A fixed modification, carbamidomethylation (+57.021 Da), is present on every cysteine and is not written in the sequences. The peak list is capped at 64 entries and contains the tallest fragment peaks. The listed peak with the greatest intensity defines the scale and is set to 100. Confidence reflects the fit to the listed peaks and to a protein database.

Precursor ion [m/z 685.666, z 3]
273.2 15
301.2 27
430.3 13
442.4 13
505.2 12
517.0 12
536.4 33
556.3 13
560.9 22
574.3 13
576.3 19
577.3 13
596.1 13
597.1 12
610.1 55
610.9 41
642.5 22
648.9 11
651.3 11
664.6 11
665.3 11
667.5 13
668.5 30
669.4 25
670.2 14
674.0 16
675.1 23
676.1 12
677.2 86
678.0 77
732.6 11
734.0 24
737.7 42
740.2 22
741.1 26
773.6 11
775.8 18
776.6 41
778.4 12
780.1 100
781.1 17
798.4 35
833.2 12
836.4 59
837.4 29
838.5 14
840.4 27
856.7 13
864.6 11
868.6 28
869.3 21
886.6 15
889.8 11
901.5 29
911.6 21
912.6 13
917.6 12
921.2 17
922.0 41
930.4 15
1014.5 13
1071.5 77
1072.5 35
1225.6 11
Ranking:
1. RPHEICDN[Deamidated]PVFIADGASR - very weak
2. RPHEICDNPVFIADGASR at M+1 - very weak
3. AGDDM[Oxidation]ATADAQKAAAPFFIK - very weak
Fragment ions under the best match: 505.2 [y5+] | 576.3 [y6+] | 836.4 [y8+] | 517.0 [y10++] | 574.3 [y11++] | 901.5 [y16++] | 560.9 [b9++] | 610.1 [b10++] | 775.8 [b13++] | 833.2 [y15++ or b14++] | 837.4 [y8+ iso1]

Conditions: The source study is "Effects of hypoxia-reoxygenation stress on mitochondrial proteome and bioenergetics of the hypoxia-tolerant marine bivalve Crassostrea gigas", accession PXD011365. The specimen is from Magallana gigas. Sample conditions: material: gill mitochondria; extract: phosphoprotein-enriched mitochondrial proteins. Protease used: trypsin. Fragmentation was carried out by CID. Fragments were measured at unit resolution, so match them within 0.5 m/z.